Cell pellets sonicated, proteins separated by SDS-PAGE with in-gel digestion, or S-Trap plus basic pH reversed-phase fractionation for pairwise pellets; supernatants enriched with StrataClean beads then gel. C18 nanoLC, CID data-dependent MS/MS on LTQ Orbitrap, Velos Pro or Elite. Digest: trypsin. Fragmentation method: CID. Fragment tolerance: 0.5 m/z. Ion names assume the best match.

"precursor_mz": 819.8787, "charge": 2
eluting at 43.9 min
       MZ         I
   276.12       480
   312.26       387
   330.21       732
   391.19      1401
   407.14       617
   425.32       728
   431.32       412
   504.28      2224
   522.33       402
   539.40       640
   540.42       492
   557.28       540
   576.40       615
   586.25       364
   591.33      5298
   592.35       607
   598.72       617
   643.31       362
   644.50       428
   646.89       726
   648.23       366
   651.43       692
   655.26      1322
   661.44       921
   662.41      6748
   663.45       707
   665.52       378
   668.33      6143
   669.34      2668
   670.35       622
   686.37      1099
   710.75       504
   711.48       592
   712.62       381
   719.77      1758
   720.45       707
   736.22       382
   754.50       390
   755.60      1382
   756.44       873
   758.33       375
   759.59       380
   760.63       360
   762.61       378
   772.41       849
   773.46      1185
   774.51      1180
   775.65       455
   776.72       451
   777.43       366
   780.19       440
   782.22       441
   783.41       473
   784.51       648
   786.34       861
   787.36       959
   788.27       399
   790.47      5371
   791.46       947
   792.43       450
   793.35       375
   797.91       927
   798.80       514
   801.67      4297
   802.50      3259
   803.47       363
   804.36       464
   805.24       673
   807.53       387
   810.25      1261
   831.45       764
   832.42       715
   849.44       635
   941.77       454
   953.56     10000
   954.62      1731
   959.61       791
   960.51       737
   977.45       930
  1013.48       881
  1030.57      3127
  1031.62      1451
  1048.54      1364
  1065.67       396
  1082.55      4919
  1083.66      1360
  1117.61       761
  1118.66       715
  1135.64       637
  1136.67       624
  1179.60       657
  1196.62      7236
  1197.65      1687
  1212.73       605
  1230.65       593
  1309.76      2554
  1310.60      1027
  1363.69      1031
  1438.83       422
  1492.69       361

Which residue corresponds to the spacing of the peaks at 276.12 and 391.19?
A difference of 115.07 is observed; it matches aspartate (D), residue mass 115.03.

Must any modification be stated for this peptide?
None.

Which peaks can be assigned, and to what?
276.12: y2 | 391.19: y3 | 504.28: y4 | 591.33: y5 | 662.41: y6 | 790.47: y7 | 953.56: y8 | 1082.55: y9 | 1196.62: y10 | 1309.76: y11 | 655.26: y11++ | 1438.83: y12 | 719.77: y12++ | 755.60: y13++ | 330.21: b3 | 557.28: b5 | 686.37: b6 | 849.44: b7 | 977.45: b8 | 1048.54: b9 | 1135.64: b10 | 1363.69: b12 | 1492.69: b13 | 772.41: y7-H2O | 773.46: y7-NH3 | 1179.60: y10-NH3 | 312.26: b3-H2O | 425.32: b4-H2O | 539.40: b5-H2O | 668.33: b6-H2O | 831.45: b7-H2O | 1030.57: b9-H2O | 1117.61: b10-H2O | 1230.65: b11-H2O | 592.35: y5 isotope | 663.45: y6 isotope | 791.46: y7 isotope | 954.62: y8 isotope | 1031.62: b9-H2O isotope | 1083.66: y9 isotope | 1197.65: y10 isotope | 1310.60: y11 isotope

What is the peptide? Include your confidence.
1. EAELNEYQASLDEK (99%)

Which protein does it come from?
Membrane-bound metallopeptidase (SAMN02745229_02970, A0A1M6AIK9, Butyrivibrio fibrisolvens), residues 205 to 218.

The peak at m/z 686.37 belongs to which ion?
m/z 686.37 is assigned as b6, that is, the first 6 residues (EAELNE), charge 1+.

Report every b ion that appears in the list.
b3, b5, b6, b7, b8, b9, b10, b12 and b13.

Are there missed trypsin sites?
It has none.